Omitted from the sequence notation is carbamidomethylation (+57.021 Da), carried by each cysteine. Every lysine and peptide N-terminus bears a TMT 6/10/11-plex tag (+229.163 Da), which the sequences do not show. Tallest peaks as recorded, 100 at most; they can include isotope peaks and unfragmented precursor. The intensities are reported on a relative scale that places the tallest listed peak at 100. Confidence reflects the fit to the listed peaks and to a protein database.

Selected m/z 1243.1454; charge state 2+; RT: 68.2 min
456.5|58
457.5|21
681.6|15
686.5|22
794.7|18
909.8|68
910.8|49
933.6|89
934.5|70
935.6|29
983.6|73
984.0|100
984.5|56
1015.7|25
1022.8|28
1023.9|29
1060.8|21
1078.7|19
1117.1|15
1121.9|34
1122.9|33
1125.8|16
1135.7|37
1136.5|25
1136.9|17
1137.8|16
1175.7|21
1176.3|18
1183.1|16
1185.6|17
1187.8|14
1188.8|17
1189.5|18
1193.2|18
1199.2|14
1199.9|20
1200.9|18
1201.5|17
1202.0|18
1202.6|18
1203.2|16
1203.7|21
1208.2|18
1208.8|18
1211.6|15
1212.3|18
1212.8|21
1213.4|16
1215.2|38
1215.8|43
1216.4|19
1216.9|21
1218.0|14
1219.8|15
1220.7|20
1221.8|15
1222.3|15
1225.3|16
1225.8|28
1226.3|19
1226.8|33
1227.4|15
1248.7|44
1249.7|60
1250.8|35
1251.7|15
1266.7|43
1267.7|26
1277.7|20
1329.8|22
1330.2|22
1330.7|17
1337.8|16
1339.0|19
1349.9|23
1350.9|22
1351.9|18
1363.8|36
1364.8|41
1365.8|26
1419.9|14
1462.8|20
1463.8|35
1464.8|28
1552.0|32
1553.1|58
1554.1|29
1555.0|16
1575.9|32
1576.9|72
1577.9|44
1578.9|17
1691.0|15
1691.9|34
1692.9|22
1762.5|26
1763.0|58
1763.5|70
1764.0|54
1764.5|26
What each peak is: 933.6 is y7+, 1135.7 is y9+, 1248.7 is y10+, 1363.8 is y11+, 1462.8 is y12+, 1575.9 is y13+, 1691.0 is y14+, 456.5 is b2+, 681.6 is b4+, 794.7 is b5+, 909.8 is b6+, 1022.8 is b7+, 1121.9 is b8+, 1349.9 is b10+, 1552.0 is b12+, 457.5 is b2+ iso1, 910.8 is b6+ iso1, 1136.5 is y9+ iso1, 1350.9 is b10+ iso1
Rank 1: LLPQIDIVN[Deamidated]ISDSFEMTYR isolated at M+1
Estimated confidence: doubtful

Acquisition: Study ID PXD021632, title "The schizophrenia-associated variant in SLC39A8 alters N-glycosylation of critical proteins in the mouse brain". Cortex lysed in SDS, S-trap tryptic digestion, N-glycopeptide enrichment by HILIC and multi-lectin (ConA, WGA, RCA120), PNGase F deglycosylation, TMT 10-plex labelling, high-pH fractionation into 15 fractions, Orbitrap Fusion Lumos LC-MS/MS. Conditions of this sample: organism: Mus musculus; material: cerebral cortex; time: adult; extract: N-glycopeptides (HILIC and multi-lectin enrichment, PNGase F deglycosylated); fraction: 11. enzyme=trypsin. For these measurements the instrument was Orbitrap Fusion Lumos and fragmentation was done by CID. Fragment tolerance: 0.5 m/z.